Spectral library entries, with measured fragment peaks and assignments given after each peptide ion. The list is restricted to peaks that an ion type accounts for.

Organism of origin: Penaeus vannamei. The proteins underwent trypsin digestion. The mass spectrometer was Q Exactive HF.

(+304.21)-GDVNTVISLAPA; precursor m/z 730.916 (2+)
  169.097 [5] (y2-H2O)
  187.108 [100] (y2)
  258.144 [7] (y3)
  282.181 [5] (int(LAP))
  305.208 [8] (intact tag)
  477.255 [15] (b2)
  576.324 [9] (b3)
  690.365 [11] (b4)
  773.402 [14] (b5-H2O)
  791.414 [26] (b5)
  872.471 [9] (b6-H2O)
  890.482 [25] (b6)
  1003.571 [11] (b7)
  1072.592 [19] (b8-H2O)
  1090.600 [9] (b8)
  1185.675 [6] (b9-H2O)
How sure: very strong

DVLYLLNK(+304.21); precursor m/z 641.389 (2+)
  136.076 [100] (immonium Y)
  187.107 [50] (a2)
  215.102 [87] (b2)
  328.186 [75] (b3)
  451.315 [89] (y1)
  491.249 [16] (b4)
  565.358 [49] (y2)
  678.443 [47] (y3)
  791.535 [21] (y4)
How sure: very strong

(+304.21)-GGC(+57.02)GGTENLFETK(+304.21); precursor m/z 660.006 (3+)
  102.055 [20] (immonium E)
  362.230 [18] (b1)
  419.249 [17] (b2)
  451.314 [89] (y1)
  552.363 [100] (y2)
  579.284 [21] (b3)
  636.306 [18] (b4)
  663.396 [27] (y3-H2O)
  681.406 [72] (y3)
  693.326 [34] (b5)
  776.367 [21] (b6-H2O)
  794.374 [36] (b6)
  828.473 [68] (y4)
  923.414 [41] (b7)
  1037.459 [99] (b8)
  1150.550 [26] (b9)
How sure: very strong